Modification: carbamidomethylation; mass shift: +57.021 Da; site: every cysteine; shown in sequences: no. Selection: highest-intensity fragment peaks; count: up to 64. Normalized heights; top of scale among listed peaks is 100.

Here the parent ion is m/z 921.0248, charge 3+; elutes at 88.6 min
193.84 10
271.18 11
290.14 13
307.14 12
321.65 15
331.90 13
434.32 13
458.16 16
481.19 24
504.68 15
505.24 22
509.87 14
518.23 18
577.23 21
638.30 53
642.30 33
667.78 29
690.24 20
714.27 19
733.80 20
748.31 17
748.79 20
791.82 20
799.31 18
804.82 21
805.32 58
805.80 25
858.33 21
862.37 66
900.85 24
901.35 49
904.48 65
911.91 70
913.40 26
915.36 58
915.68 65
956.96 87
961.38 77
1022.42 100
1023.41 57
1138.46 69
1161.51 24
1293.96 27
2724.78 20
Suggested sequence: MGCHGFRDPFECNMCGYHSQDR (0.99)
Modifications: only the fixed ones
Chemical formula: C112H161N37O36S5
Calculated mass: 2760.0509 Da
Error: +0.6 ppm
Share of listed intensity explained: 48%
Bond coverage: 12 of 21
Peak labels: 290.14 y2, 505.24 y4, 642.30 y5, 321.65 y5++, 862.37 y7, 1022.42 y8, 577.23 y9++, 714.27 y11++, 900.85 y14++, 1138.46 y18++, 858.33 y20+++, 690.24 b6, 961.38 b8, 481.19 b8++, 667.78 b11++, 804.82 b13++, 1293.96 b21++, 915.36 precursor-NH3+++, 901.35 y14++ iso1

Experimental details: The origin of the sample is Homo sapiens. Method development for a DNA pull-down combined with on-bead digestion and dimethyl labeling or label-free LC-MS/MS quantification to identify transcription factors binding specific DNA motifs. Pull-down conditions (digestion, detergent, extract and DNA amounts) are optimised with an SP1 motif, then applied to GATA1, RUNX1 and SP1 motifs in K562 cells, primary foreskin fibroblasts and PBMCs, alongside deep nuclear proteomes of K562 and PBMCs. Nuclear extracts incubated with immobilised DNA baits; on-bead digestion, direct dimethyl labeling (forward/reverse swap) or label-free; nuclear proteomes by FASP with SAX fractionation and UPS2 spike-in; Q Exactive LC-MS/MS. Experimental condition: material: peripheral blood mononuclear cell nuclear extract; treatment: none (nuclear proteome); extract: nuclear extract, FASP digest; method: label-free, SAX fractionation; fraction: SAX pH 5. Ion dissociation was performed by HCD.